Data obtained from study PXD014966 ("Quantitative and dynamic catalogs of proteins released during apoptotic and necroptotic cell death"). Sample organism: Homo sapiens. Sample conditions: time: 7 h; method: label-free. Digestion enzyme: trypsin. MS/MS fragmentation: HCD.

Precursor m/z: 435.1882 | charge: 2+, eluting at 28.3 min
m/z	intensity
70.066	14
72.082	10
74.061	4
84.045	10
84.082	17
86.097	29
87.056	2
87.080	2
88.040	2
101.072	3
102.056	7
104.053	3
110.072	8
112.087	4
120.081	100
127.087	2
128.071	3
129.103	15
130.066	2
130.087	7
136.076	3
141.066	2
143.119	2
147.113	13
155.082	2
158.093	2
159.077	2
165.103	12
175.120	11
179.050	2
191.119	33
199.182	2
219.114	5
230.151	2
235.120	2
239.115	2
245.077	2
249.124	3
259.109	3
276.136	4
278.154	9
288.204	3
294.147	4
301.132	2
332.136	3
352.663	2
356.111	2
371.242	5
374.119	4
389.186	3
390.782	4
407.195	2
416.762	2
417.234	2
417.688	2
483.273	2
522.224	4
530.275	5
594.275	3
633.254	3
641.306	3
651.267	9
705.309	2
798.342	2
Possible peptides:
1) AFEDEMK - 0.99
Molecular formula: C37H56N8O14S; Calculated monoisotopic mass: 868.3637 Da; Mass error: -2.1 ppm; Share of listed intensity explained: 59%; Cleavages seen: 6 of 6; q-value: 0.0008; Protein match: eIF5-mimic protein 1 (BZW2, Q9Y6E2); Position in protein: 128-134; Observed mass: 868.362 Da
Explained peaks: {"84.045": "E-H2O immonium", "84.082": "K-NH3 immonium", "88.040": "D immonium", "102.056": "E immonium", "104.053": "M immonium", "120.081": "F immonium", "129.103": "y1-H2O", "130.087": "y1-NH3", "147.113": "y1", "191.119": "a2", "219.114": "b2", "245.077": "internal-ED", "278.154": "y2", "356.111": "internal-EDE-H2O", "374.119": "internal-EDE", "389.186": "y3-H2O", "407.195": "y3", "522.224": "y4", "633.254": "y5-H2O", "651.267": "y5", "798.342": "y6"}